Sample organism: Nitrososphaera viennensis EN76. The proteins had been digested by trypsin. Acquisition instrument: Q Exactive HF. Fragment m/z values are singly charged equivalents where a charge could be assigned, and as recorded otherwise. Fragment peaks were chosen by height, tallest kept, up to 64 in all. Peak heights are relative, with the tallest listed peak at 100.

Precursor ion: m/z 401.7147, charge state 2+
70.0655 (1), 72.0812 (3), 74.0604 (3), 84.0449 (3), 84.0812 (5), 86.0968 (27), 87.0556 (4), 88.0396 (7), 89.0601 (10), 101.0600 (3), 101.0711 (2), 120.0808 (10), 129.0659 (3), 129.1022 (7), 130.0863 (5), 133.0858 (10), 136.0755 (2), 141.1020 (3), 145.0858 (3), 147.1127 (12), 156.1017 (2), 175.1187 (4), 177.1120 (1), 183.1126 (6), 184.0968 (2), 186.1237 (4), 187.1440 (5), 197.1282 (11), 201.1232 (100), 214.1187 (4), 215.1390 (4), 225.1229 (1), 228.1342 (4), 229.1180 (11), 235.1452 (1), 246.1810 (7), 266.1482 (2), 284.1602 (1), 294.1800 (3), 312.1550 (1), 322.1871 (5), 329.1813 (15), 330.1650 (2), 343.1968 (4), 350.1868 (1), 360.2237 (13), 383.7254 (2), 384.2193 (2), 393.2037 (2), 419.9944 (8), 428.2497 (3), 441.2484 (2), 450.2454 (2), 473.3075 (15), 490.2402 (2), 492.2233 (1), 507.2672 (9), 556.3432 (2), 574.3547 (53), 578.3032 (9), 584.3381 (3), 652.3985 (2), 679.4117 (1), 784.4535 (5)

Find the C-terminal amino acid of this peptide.
Arginine (R).

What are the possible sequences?
(pyro)-QIAGQFR, 0.99

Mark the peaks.
- a1, 84.0449
- imm L/I, 86.0968
- imm Q, 101.0711
- imm F, 120.0808
- y1, 175.1187
- a2, 197.1282
- b2, 225.1229
- y2, 322.1871
- prec-NH3++, 393.2037
- y3, 450.2454
- y4-NH3, 490.2402
- y4, 507.2672
- y5, 578.3032